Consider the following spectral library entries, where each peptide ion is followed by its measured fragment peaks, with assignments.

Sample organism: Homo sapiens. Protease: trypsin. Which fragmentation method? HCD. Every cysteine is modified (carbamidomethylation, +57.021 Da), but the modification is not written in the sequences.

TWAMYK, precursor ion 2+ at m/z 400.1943
56.05|4%,70.07|59%,72.08|12%
74.06|97% [a1],79.88|2%,84.04|35%
84.08|20% [imm(K-NH3)],85.04|5%,86.10|53%
87.08|4%,89.55|2%,101.07|5%
102.06|5%,104.05|4% [imm(M)],105.94|2%
107.05|13%,110.07|5%,112.09|3%
119.08|3%,120.08|58%,127.09|4%
129.07|57%,129.10|33% [y1-H2O],130.06|18%
130.09|18% [y1-NH3],132.08|42%,133.04|3%
136.08|33% [imm(Y)],147.11|50% [y1],155.08|10%
157.13|26%,159.09|9% [imm(W)],161.08|2%
170.06|5%,173.09|3%,175.09|4% [int AM-CO]
175.12|13%,185.13|4%,187.09|32%
187.14|3%,197.13|4%,203.08|6% [int AM]
233.16|3%,241.36|2%,258.12|9% [int WA]
260.14|100% [a2],267.12|3%,288.13|30% [b2]
290.92|3%,292.16|11% [y2-H2O],305.16|2%
310.18|66% [y2],321.16|3%,338.18|11%
341.16|8%,359.17|5% [b3],389.16|3%
441.22|13% [y3],485.26|5%,501.34|3%
512.25|93% [y4],542.27|3%,616.37|15%
698.33|11% [y5]
Estimated confidence: 98%

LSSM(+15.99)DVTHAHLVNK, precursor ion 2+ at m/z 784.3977
110.07|12% [imm(H)],129.10|53% [y1-H2O],130.09|11% [y1-NH3]
136.08|6%,147.11|29% [y1],155.12|7%
173.13|17% [a2],175.12|10%,183.11|7% [b2-H2O]
201.12|17% [b2],209.09|8%,226.12|20%
235.07|7% [int SM(+15.99)],243.15|9% [y2-H2O],244.13|20% [y2-NH3]
247.13|6%,261.16|100% [y2],270.14|16% [b3-H2O]
278.11|17%,322.18|6%,350.10|12% [int SM(+15.99)D]
360.22|36% [y3],367.20|12%,391.20|10%
437.13|8% [int SSM(+15.99)D],473.31|20% [y4],534.26|14%
548.25|24% [b10++],550.21|11% [b5],560.29|8%
590.79|7%,604.79|12% [b11++],610.37|23% [y5]
640.82|10% [y11++],643.83|6%,652.34|16% [y12-CH4SO++]
659.36|8%,681.41|19% [y6],684.34|19% [y12++]
686.22|10%,695.86|17% [y13-CH4SO++],711.34|6% [b13++]
727.86|16% [y13++],743.40|6%,752.40|42% [precursor-CH4SO++]
757.39|45%,758.41|14%,775.39|12% [precursor-H2O++]
818.46|21% [y7],887.39|8% [b8],894.43|9% [b9-CH4SO]
919.51|41% [y8],958.43|10% [b9],1018.58|15% [y9]
1031.50|11%,1095.49|20% [b10],1133.61|21% [y10]
1144.57|9% [b11-CH4SO],1208.56|14% [b11],1216.65|6% [y11-CH4SO]
1243.65|14% [b12-CH4SO],1244.63|8%,1303.68|8% [y12-CH4SO]
1307.64|10% [b12]
Estimated confidence: 99%

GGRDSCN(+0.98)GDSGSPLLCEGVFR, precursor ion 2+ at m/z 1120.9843
112.09|2% [imm(R-NH3)],115.09|1%,120.08|2% [imm(F)]
158.09|2% [y1-NH3],175.12|11% [y1],181.14|1%
190.10|1%,211.14|1% [int PL],254.12|1% [b3-NH3]
271.15|4% [b3],289.16|4%,305.16|4% [y2-NH3]
314.19|1%,322.19|3% [y2],347.10|2% [int CEG]
369.15|1% [b4-NH3],386.18|11% [b4],413.17|1%
456.18|2% [b5-NH3],473.21|2% [b5],478.28|16% [y4]
542.23|1%,605.25|2% [a6],607.32|3% [y5]
616.21|1% [b6-NH3],633.24|5% [b6],650.27|2%
651.25|22%,676.28|6%,730.26|2% [b7-H2O]
731.24|1% [b7-NH3],748.27|100% [b7],750.32|2% [y6-NH3]
767.35|5% [y6],823.30|1%,880.43|4% [y7]
920.32|29% [b9],1007.35|2% [b10],1022.60|2%
1064.37|1% [b11],1075.48|4%,1090.57|9% [y9]
1099.98|2%,1103.47|2%,1105.98|3%
1111.98|11% [precursor-H2O++],1133.39|1% [b12-H2O],1151.40|4% [b12]
1177.60|2% [y10],1234.62|4% [y11],1321.66|31% [y12]
1333.54|1% [a14],1361.54|2% [b14],1436.68|2% [y13]
1474.62|3% [b15],1476.69|2% [y14-NH3],1493.70|54% [y14]
1562.73|4%,1590.72|4% [y15-H2O],1608.73|4% [y15]
1735.70|1% [a17],1763.69|4% [b17],1855.79|3% [y17]
2066.85|1% [b20]
Estimated confidence: 99%

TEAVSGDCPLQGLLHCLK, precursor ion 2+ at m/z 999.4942
120.08|8%,129.10|19% [y1-H2O],136.08|18%
147.11|9% [y1],155.08|7%,175.12|9%
199.18|8%,203.10|8% [a2],226.12|42%
231.10|50% [b2],260.20|9% [y2],298.10|7% [int HC]
302.14|100% [b3],329.19|9%,339.20|22% [int PLQ]
342.20|19%,373.21|10% [a4],386.15|8%
401.20|20% [b4],420.23|24% [y3],444.22|11%
554.26|9%,555.29|32%,557.29|38% [y4]
611.26|24%,648.84|10%,656.34|10%
669.86|15% [y11++],670.36|31% [y5],689.32|7%
719.85|16%,755.88|7% [y13++],799.39|32% [y14++]
799.90|38% [y14++ 13C],811.68|11%,840.47|35% [y7]
848.93|20% [y15++],849.42|11%,884.44|28% [y16++]
888.94|9%,894.46|7%,933.42|9%
951.50|8% [y8-NH3],967.44|9%,967.96|7%
990.47|20% [precursor-H2O++],1081.63|8% [y9],1114.53|7%
1132.53|7%,1178.68|43% [y10],1179.66|23%
1220.60|21%,1296.67|9%,1298.10|10%
1299.59|7%,1338.68|26% [y11],1339.71|9%
1377.63|7%,1438.68|38%,1439.67|33%
1510.73|19% [y13],1511.72|26%,1597.79|43% [y14]
1598.75|27%
Estimated confidence: 99%